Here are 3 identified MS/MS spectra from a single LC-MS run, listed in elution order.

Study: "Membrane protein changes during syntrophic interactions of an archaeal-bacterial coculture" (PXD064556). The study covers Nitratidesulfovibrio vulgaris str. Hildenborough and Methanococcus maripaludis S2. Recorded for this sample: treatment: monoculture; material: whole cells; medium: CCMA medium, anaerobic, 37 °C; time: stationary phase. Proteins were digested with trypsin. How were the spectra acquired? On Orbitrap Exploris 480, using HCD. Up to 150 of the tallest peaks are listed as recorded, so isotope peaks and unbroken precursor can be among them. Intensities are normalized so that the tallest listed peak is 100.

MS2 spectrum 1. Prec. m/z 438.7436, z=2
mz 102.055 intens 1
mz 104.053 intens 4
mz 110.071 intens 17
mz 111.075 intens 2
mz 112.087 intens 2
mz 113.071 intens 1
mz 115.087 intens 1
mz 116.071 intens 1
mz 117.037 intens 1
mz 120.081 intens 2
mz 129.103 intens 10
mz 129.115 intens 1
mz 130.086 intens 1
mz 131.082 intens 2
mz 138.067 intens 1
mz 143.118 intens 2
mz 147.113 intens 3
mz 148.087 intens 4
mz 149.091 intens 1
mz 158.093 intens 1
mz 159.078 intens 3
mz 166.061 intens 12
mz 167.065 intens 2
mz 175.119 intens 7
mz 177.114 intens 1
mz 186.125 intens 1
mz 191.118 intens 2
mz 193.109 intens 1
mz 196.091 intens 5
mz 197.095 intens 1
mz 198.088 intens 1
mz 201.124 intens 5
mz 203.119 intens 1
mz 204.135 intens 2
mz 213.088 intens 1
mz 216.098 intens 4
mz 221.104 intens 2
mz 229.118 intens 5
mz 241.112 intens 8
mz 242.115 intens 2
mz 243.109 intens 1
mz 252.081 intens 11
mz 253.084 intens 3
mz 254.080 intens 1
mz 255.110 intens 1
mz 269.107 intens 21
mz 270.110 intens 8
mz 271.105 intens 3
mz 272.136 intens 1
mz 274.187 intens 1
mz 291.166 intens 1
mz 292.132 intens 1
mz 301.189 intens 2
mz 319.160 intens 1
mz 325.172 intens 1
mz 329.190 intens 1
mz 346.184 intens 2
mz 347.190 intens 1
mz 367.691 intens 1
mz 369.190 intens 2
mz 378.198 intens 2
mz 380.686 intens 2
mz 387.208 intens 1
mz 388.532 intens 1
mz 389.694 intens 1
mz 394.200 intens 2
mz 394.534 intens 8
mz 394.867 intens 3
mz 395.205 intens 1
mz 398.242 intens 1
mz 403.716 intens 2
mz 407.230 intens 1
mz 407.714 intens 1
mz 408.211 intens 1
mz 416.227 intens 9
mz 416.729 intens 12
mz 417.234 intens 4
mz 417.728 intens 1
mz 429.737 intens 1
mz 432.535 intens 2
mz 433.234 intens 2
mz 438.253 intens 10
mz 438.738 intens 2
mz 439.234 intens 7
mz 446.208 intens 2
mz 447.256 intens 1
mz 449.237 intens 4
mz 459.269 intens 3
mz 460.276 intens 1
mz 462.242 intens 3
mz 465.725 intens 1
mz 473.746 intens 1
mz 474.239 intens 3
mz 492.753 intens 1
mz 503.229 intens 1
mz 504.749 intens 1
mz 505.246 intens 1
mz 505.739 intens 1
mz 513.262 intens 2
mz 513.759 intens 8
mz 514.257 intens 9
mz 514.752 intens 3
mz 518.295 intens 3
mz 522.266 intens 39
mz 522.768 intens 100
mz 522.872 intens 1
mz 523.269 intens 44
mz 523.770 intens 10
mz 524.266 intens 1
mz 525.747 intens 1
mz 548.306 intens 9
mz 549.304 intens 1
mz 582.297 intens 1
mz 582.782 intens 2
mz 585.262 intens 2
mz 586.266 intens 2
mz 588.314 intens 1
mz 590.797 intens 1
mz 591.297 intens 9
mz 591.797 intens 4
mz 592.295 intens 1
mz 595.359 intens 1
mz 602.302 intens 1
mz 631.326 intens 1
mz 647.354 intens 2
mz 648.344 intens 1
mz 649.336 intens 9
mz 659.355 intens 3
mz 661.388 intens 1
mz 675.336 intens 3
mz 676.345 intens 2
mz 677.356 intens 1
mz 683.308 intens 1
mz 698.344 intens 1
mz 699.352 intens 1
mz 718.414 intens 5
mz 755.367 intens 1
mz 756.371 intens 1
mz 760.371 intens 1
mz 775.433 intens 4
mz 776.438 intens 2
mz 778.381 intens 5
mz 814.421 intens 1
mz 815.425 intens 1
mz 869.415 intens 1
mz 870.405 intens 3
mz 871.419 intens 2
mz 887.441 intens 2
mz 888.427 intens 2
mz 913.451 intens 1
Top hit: TGGIVASGSK [90%]
Calculated mass: 875.4712 Da; Explained intensity: 9%; Cleavages seen: 8 of 9; Source protein: Formylmethanofuran--tetrahydromethanopterin formyltransferase (ftr, Q6LWU5); Species: Methanococcus maripaludis
Annotation: 147.11: y(1), 291.17: y(3), 378.20: y(4), 449.24: y(5), 548.31: y(6), 661.39: y(7), 718.41: y(8), 775.43: y(9), 159.08: b(2), 216.10: b(3), 129.10: y(1)-H2O, 130.09: y(1)-NH3, 198.09: b(3)-H2O, 131.08: a(2), 429.74: parent-H2O^2, 776.44: y(9) 13C

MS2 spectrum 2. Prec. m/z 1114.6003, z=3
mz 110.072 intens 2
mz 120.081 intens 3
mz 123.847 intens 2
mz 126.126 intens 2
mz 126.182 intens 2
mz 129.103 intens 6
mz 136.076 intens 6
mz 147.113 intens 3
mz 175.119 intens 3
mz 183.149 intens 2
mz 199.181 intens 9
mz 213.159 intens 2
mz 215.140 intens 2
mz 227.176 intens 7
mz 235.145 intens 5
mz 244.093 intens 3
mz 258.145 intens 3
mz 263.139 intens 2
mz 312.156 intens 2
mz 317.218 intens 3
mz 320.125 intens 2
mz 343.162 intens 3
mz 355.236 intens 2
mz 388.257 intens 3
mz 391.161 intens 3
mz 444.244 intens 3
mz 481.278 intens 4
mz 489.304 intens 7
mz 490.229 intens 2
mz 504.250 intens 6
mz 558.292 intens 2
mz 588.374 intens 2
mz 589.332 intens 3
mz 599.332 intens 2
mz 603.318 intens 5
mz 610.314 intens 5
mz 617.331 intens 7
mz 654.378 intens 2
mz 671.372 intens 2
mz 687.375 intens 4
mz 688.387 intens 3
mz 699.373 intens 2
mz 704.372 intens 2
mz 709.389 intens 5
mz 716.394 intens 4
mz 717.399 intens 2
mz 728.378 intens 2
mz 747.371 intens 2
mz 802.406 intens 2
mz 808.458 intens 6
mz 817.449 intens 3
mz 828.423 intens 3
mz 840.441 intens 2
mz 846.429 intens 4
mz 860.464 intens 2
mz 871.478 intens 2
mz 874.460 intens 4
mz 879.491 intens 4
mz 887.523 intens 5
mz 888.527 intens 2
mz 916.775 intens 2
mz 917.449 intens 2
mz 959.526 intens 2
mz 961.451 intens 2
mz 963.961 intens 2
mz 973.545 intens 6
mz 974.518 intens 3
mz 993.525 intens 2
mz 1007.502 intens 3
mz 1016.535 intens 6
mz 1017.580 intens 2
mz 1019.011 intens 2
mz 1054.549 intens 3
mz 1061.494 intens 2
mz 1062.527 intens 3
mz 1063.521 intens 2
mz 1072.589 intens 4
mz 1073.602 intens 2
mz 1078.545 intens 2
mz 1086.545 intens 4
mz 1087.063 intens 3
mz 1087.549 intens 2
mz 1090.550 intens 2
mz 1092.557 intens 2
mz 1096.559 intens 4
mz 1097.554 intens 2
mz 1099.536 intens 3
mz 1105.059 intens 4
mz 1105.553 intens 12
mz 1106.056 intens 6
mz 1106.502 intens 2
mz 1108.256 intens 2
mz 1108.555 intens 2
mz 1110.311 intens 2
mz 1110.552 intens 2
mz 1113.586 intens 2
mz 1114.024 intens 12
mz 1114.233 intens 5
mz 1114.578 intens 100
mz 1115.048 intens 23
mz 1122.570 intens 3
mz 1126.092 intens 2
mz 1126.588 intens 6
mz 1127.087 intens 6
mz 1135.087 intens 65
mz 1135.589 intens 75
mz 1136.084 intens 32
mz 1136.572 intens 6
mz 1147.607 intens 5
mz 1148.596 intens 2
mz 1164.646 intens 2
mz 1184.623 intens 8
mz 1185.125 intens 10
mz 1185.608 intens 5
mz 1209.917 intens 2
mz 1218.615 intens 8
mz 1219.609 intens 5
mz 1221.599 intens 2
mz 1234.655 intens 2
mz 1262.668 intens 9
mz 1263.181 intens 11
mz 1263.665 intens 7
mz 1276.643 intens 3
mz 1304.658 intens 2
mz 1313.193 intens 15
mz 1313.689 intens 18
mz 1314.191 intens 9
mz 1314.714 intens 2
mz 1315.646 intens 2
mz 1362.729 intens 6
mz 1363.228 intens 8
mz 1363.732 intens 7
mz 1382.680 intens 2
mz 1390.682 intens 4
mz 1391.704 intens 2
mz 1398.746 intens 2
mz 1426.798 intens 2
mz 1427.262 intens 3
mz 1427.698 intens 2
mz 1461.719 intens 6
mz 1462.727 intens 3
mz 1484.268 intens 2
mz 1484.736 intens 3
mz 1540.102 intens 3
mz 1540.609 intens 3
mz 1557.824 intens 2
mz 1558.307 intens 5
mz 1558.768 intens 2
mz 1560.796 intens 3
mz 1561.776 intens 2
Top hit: LIFDGAVTGVVPPTGKEVVANEMEGELVTAGLK as its M+1 isotope [99%]
Calculated mass: 3339.7636 Da; Explained intensity: 52%; Cleavages seen: 20 of 32; Source protein: Conserved hypothetical archaeal protein (MMP1223, Q6LXX3); Species: Methanococcus maripaludis
Annotation: 147.11: y(1), 317.22: y(3), 388.26: y(4), 489.30: y(5), 588.37: y(6), 887.52: y(9), 1147.61: y(11), 1276.64: y(12), 1390.68: y(13), 1461.72: y(14), 1560.80: y(15), 1086.55: y(21)^2, 1135.09: y(22)^2, 1184.62: y(23)^2, 1262.67: y(25)^2, 1313.19: y(26)^2, 1362.73: y(27)^2, 1484.27: y(30)^2, 1557.82: y(31)^2, 227.18: b(2), 617.33: b(6), 716.39: b(7), 817.45: b(8), 874.46: b(9), 973.55: b(10), 1072.59: b(11), 129.10: y(1)-H2O, 1126.09: y(22)-H2O^2, 1126.59: y(22)-NH3^2, 1304.66: y(26)-NH3^2, 1218.62: b(24)-H2O^2, 199.18: a(2), 589.33: a(6), 1108.26: parent-H2O^3, 213.16: internal-LV, 244.09: internal-NE, 258.15: internal-KE, 320.13: internal-FDG, 343.16: internal-DGAV, 391.16: internal-FDGA, 481.28: internal-PPTGK, 120.08: F immonium, 717.40: b(7) 13C, 888.53: y(9) 13C, 1073.60: b(11) 13C, 1127.09: y(22)-NH3^2 13C, 1135.59: y(22)^2 13C, 1136.08: y(22)^2 13C2, 1185.13: y(23)^2 13C, 1263.18: y(25)^2 13C, 1313.69: y(26)^2 13C, 1314.19: y(26)^2 13C2, 1363.23: y(27)^2 13C, 1363.73: y(27)^2 13C2, 1462.73: y(14) 13C

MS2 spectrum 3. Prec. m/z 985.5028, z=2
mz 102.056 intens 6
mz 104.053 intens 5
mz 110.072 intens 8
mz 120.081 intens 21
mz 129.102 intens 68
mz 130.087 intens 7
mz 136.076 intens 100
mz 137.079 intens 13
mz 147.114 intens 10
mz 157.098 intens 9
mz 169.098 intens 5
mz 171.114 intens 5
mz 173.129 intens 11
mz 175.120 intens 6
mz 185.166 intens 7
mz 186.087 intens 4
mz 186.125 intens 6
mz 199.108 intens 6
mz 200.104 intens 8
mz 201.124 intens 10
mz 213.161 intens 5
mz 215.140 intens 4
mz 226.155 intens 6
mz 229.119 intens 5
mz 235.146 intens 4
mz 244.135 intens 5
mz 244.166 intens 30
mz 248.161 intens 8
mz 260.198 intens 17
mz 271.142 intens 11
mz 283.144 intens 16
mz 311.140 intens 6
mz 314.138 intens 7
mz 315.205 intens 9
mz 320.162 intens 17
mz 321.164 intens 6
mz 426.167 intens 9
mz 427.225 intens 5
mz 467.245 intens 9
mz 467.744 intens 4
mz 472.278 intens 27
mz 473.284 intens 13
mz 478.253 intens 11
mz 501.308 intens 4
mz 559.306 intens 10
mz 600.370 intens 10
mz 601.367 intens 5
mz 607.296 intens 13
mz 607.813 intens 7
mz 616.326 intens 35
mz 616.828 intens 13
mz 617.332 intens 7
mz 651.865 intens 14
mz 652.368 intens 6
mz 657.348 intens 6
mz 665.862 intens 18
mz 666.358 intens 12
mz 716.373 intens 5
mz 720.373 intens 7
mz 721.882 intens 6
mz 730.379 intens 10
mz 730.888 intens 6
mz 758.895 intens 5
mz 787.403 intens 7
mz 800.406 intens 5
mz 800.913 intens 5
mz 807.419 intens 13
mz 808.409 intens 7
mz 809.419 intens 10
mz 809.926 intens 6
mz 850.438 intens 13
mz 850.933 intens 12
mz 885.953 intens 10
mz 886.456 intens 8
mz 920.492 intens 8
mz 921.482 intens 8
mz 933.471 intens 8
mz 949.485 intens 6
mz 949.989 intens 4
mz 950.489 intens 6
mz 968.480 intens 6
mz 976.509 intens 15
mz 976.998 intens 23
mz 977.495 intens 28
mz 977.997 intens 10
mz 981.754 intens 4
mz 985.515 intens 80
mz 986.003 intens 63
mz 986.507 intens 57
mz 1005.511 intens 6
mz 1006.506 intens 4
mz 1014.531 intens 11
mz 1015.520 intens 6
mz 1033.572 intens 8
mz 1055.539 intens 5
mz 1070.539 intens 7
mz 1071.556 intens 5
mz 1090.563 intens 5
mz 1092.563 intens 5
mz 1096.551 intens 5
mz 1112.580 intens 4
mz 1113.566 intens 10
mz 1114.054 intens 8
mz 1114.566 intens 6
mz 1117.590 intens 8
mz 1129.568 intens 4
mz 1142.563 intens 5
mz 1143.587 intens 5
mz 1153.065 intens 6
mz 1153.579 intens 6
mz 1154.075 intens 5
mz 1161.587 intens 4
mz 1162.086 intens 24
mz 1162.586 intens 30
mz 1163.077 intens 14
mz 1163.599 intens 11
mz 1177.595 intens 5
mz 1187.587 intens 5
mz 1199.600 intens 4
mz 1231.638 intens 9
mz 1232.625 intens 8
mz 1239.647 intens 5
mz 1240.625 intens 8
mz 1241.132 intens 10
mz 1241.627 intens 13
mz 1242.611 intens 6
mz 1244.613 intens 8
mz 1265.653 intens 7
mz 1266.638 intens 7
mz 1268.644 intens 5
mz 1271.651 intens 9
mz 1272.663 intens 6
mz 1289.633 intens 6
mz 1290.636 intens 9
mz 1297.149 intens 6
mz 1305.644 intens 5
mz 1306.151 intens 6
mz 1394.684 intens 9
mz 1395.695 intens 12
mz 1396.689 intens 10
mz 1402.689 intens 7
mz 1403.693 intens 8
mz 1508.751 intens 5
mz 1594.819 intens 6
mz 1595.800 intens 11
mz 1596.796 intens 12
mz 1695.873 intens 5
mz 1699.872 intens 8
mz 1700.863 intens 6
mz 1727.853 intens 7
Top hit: QAAPTVIFFDEIDSVAPK with a sodium ion in place of a proton (+21.982 Da); the site is not settled [90%]
Source protein: CDC48 cell division cycle protein family member (MMP0176, Q6M0U2); Species: Methanococcus maripaludis
Annotation: 147.11: y(1), 244.17: y(2), 315.21: y(3), 501.31: y(5), 616.33: y(6), 1402.69: y(12), 1699.87: y(15), 850.44: y(15)^2, 885.95: y(16)^2, 921.48: y(17)^2, 200.10: b(2), 271.14: b(3), 1090.56: b(10), 129.10: y(1)-H2O, 130.09: y(1)-NH3, 226.16: y(2)-H2O, 976.51: parent-H2O^2, 977.00: parent-NH3^2, 120.08: F immonium, 617.33: y(6) 13C, 850.93: y(15)^2 13C, 886.46: y(16)^2 13C, 977.50: parent-NH3^2 13C, 978.00: parent-NH3^2 13C2, 1403.69: y(12) 13C, 1700.86: y(15) 13C